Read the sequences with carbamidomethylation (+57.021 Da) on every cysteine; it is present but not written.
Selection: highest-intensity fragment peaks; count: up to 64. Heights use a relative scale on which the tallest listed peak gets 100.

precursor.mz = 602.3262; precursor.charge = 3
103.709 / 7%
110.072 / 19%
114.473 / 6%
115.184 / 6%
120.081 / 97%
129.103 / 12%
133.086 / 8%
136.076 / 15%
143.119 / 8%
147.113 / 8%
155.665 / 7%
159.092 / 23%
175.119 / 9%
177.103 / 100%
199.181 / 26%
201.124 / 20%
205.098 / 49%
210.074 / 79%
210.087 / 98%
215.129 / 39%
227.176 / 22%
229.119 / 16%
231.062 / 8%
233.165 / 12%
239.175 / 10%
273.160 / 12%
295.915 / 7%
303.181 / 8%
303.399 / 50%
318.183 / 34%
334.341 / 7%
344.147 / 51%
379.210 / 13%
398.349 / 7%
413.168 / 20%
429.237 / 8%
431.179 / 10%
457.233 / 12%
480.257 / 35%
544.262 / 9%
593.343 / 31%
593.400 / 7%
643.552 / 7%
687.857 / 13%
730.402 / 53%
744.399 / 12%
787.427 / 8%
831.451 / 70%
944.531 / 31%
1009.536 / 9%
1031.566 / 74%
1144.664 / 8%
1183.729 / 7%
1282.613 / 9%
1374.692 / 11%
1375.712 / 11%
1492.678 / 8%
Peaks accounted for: 110.072 imm H | 120.081 imm F | 175.119 y1 | 177.103 a2 | 199.181 internal IL-CO | 201.124 internal IS | 205.098 b2 | 227.176 internal IL | 229.119 internal LD | 231.062 internal DD | 318.183 b3 | 344.147 internal LDD | 379.210 y3 | 429.237 internal DISL | 431.179 internal DDIS | 457.233 internal ILDD | 480.257 y4 | 593.343 y5 | 687.857 y12++ | 730.402 y6 | 744.399 y13++ | 831.451 y7 | 944.531 y8 | 1031.566 y9
Best hit: GFILDDISLTHLTFGR [very strong, 99%]
PTMs: none; Chemical formula: C83H129N21O24; Calculated monoisotopic mass: 1803.9519 Da; Precursor mass error: +2.7 ppm; Intensity explained: 60%; Protein: Prohibitin 1 (Phb1, P24156); Location: 162-177; Residues whose order the peaks leave open: G1-F2, D5-I7, F14-G15

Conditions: Sample species: Drosophila melanogaster. Protein digestion was performed with trypsin. The experiment used HCD for fragmentation.